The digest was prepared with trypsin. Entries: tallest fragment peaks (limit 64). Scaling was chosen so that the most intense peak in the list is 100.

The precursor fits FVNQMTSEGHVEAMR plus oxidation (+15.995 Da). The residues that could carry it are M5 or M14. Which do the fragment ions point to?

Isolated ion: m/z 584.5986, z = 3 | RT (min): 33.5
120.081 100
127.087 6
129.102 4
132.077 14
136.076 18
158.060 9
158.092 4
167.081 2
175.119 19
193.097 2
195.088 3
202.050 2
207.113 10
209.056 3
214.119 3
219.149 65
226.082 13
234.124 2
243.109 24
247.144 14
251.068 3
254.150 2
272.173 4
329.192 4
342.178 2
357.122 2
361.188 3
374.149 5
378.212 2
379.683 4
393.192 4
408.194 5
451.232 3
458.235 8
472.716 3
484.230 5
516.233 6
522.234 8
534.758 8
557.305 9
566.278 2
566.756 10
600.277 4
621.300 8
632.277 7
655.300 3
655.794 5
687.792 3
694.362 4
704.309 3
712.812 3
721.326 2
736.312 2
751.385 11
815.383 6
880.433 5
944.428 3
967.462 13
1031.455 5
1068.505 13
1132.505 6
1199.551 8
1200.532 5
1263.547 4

M14 accounts for y4 at 522.234, y10^2 at 566.756 and y5 at 621.300, which M5 cannot do. So it is M14: FVNQMTSEGHVEAM[Oxidation]R.

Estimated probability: 99%
Fragment assignments: {"120.081": "imm. F", "158.092": "y1-NH3", "175.119": "y1", "195.088": "int GH", "214.119": "int VN", "219.149": "a2", "243.109": "int NQ", "247.144": "b2", "329.192": "y3-CH4SO", "342.178": "int VNQ", "361.188": "b3", "374.149": "int NQM", "379.683": "y6^2", "393.192": "y3", "408.194": "y7^2", "458.235": "y4-CH4SO", "472.716": "y8^2", "484.230": "y9-CH4SO^2", "516.233": "y9^2", "522.234": "y4", "534.758": "y10-CH4SO^2", "557.305": "y5-CH4SO", "566.756": "y10^2", "600.277": "y11-CH4SO^2", "621.300": "y5", "632.277": "y11^2", "687.792": "y12-NH3^2", "694.362": "y6-CH4SO", "704.309": "b6-NH3", "751.385": "y7-CH4SO", "815.383": "y7", "880.433": "y8-CH4SO", "944.428": "y8", "967.462": "y9-CH4SO", "1031.455": "y9", "1068.505": "y10-CH4SO", "1132.505": "y10", "1199.551": "y11-CH4SO", "1263.547": "y11"}